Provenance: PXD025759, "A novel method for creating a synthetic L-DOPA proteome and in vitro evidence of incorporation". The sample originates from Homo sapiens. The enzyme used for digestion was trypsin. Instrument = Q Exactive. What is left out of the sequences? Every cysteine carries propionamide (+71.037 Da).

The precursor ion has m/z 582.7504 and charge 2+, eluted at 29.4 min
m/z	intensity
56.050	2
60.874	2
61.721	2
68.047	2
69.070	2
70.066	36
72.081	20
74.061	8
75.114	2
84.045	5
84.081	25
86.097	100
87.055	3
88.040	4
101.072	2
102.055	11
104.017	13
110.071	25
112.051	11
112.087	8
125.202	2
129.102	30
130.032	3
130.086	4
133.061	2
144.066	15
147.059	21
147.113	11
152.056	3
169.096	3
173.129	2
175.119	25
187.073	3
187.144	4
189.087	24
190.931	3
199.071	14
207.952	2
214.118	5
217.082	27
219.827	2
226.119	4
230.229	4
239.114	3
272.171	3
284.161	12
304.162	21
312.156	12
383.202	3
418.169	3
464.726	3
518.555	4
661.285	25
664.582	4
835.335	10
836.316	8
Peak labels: 175.119: y1+ +R; 304.162: y2+ +E; 661.285: y5+ +NQD; 835.335: y6+ +C; 418.169: y6++; 217.082: b2+ +DT; 199.071: b2-H2O+; 312.156: b3-H2O+; 88.040: a1+; 189.087: a2+; 74.061: immonium T; 84.045: immonium E-H2O; 86.097: immonium L/I; 87.055: immonium N; 101.072: immonium Q; 102.055: immonium E; 112.087: immonium R-NH3
Interpretation: DTICNQDER
Confidence in the match: 0.95
Alternatives: none
Mods: only the fixed ones | Calculated mass: 1163.4877 Da | Error: -1.2 ppm | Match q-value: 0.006 | Observed mass: 1163.486 Da